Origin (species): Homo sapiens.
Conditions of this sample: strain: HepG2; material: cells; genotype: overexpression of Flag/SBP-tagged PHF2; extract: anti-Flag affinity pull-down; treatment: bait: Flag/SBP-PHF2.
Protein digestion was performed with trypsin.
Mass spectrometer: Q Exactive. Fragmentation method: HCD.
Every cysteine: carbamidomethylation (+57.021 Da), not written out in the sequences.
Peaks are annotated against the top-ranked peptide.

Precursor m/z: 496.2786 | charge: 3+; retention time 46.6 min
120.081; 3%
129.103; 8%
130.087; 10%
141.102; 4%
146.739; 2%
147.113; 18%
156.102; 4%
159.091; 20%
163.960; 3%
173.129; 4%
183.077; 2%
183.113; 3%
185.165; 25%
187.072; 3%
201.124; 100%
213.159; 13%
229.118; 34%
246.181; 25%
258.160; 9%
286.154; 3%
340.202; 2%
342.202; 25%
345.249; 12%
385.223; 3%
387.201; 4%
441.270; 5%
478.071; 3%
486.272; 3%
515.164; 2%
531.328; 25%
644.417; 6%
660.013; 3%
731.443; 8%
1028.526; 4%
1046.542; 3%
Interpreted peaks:
147.113	y1
246.181	y2
345.249	y3
173.129	y3(2+)
531.328	y4
644.417	y5
731.443	y6
1046.542	y9
229.118	b2
342.202	b3
441.270	b4
129.103	y1-H2O
130.087	y1-NH3
201.124	a2
185.165	internal LV-CO
187.072	internal AD
213.159	internal LV
258.160	internal WV-CO
286.154	internal WV
385.223	internal WVV
387.201	internal SLW
486.272	internal SLWV
159.091	immonium W
Likeliest peptide: DILVEADSLWVVK, firm
Modified residues: none
Molecular formula: C69H111N15O21
Monoisotopic mass: 1485.8079 Da
Mass error: +4.1 ppm
Explained intensity: 91%
Bonds covered: 9 of 12
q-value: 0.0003
Neutral mass: 1485.814 Da